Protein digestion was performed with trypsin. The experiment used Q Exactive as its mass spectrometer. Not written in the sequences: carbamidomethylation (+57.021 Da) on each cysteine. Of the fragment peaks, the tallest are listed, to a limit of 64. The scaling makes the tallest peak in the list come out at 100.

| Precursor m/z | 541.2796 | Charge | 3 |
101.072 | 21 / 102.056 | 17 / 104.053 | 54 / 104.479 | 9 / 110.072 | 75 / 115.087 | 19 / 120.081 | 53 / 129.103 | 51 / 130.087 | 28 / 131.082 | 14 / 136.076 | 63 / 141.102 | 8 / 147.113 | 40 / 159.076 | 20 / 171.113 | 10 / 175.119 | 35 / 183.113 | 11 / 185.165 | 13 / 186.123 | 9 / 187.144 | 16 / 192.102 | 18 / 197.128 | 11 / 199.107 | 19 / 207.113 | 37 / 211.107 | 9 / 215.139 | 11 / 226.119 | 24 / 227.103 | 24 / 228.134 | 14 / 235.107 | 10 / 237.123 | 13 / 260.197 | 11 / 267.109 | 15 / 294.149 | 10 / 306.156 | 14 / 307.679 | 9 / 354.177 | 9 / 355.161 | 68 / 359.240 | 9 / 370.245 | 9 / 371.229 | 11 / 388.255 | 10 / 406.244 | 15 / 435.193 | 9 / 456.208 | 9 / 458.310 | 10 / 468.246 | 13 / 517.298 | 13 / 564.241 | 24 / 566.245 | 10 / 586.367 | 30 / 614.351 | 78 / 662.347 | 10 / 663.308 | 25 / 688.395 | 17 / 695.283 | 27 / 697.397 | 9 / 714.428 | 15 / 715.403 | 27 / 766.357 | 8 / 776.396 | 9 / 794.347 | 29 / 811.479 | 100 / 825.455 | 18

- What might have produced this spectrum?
  MPAHEEVLTPEQIK
Assignment confidence: 99%

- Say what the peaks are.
  614.35 y5; 110.07 H immonium; 355.16 int PEQ; 104.05 M immonium; 129.10 y1-H2O; 147.11 y1; 794.35 b7; 130.09 y1-NH3; 695.28 b6; 715.40 y6; 663.31 int PAHEEV; 564.24 int PAHEE; 101.07 Q immonium; 102.06 E immonium; 306.16 int PAH; 517.30 y4; 468.25 int PEQI; 371.23 y3-NH3; 260.20 y2; 566.25 b5; 388.26 y3; 370.25 y3-H2O; 307.68 y5++; 456.21 int TPEQ; 766.36 a7

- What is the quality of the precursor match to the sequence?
  Computed m/z 541.2800, giving -0.7 ppm error.